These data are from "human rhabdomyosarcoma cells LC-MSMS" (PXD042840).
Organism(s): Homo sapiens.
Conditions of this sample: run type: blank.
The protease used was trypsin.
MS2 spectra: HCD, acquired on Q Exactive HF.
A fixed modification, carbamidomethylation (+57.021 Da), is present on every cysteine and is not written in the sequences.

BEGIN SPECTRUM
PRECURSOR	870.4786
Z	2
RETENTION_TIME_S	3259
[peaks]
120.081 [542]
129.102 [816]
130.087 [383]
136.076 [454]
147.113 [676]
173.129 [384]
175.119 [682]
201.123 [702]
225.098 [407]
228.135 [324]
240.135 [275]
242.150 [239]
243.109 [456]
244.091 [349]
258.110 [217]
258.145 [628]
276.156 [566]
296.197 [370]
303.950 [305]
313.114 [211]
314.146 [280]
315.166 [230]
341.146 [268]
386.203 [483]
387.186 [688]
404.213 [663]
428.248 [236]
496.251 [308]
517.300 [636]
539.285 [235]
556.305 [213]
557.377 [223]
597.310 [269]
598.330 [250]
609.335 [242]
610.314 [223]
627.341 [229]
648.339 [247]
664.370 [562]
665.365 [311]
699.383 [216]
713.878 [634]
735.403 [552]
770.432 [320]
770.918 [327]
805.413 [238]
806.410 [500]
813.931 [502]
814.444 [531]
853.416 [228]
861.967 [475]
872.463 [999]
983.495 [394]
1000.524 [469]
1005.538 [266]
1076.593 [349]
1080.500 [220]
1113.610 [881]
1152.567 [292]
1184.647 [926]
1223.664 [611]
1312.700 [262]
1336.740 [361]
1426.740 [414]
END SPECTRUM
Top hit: ISINQALQHAFIQEK
Confidence in the match: 99%
Runners-up: none in contention
PTMs: none
Monoisotopic mass: 1738.9366 Da
Precursor error: +3.5 ppm
Share of listed intensity explained: 75%
Bond coverage: 14 of 14
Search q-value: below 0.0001
Protein's organism: Homo sapiens
Precursor neutral mass: 1738.943 Da
Fragment matches: {"120.081": "imm. F", "129.102": "y1-H2O", "130.087": "y1-NH3", "147.113": "y1", "173.129": "a2", "201.123": "b2", "228.135": "int. IN", "242.150": "int. LQ", "243.109": "int. NQ", "258.110": "int. QE", "258.145": "y2-H2O", "276.156": "y2", "296.197": "b3-H2O", "314.146": "int. NQA", "315.166": "int. SIN", "386.203": "y3-H2O", "387.186": "y3-NH3", "404.213": "y3", "428.248": "b4", "517.300": "y4", "539.285": "b5-NH3", "556.305": "b5", "609.335": "b6-H2O", "610.314": "b6-NH3", "627.341": "b6", "648.339": "y11-NH3²⁺", "664.370": "y5", "713.878": "y12²⁺", "735.403": "y6", "770.432": "y13²⁺", "805.413": "y14-NH3²⁺", "813.931": "y14²⁺", "861.967": "parent-NH3²⁺", "872.463": "y7", "983.495": "y8-NH3", "1000.524": "y8", "1005.538": "b9", "1076.593": "b10", "1113.610": "y9", "1184.647": "y10", "1223.664": "b11", "1312.700": "y11", "1336.740": "b12", "1426.740": "y12"}